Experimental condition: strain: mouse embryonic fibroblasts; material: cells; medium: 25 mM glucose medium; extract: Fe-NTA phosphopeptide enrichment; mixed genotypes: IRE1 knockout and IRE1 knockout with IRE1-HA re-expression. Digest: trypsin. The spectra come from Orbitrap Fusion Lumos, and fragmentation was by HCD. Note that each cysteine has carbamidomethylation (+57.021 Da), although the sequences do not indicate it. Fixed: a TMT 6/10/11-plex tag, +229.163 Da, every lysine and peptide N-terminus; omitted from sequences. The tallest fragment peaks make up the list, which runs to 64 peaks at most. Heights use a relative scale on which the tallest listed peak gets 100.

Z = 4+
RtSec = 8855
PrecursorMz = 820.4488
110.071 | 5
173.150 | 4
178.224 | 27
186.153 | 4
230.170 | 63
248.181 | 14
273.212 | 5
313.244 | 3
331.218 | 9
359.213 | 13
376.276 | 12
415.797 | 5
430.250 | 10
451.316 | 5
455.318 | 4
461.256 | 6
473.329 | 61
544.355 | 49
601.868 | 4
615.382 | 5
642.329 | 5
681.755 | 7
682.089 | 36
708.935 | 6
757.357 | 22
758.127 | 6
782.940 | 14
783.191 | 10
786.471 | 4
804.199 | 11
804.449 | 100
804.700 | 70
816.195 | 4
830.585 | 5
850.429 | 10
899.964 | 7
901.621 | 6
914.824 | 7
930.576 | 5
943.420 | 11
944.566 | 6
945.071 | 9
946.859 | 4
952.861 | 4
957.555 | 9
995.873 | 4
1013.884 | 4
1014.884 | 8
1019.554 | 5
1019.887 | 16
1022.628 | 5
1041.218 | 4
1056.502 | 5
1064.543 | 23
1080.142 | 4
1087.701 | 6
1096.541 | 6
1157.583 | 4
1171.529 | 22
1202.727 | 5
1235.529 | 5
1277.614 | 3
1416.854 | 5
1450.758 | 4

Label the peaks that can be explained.
804.449: precursor-CH4SO++++, 804.700: precursor-CH4SO++++ isotope, 230.170: whole tag, 473.329: y2+, 544.355: y5++, 682.089: y12+++, 757.357: b5-CH4SO+, 1171.529: b9-CH4SO+, 359.213: b1+, 376.276: y1+, 943.420: b7-CH4SO+, 430.250: b2+, 331.218: a1+, 901.621: y4+, 1087.701: y5+, 758.127: y14+++, 708.935: y8++, 1096.541: b16++, 615.382: WAK internal, 830.585: y3+, 1056.502: b8-CH4SO+, 1235.529: b9+, 642.329: b4-CH4SO+, 451.316: y4++, 415.797: y3++, 1022.628: y12++, 1202.727: y6+, 1416.854: y8+, 1080.142: y13++, 601.868: y6++, 816.195: precursor-NH3++++, 455.318: y2-H2O+

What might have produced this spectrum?
EAM[Oxidation]EDGEIDGNKVTLDWAKPK [99%]

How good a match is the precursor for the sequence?
Calculated m/z 820.4492 implies an error of -0.4 ppm.

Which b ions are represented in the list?
b1, b2, b9 and b16.

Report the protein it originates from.
Nucleolin (Ncl, P09405), residues 625 to 645.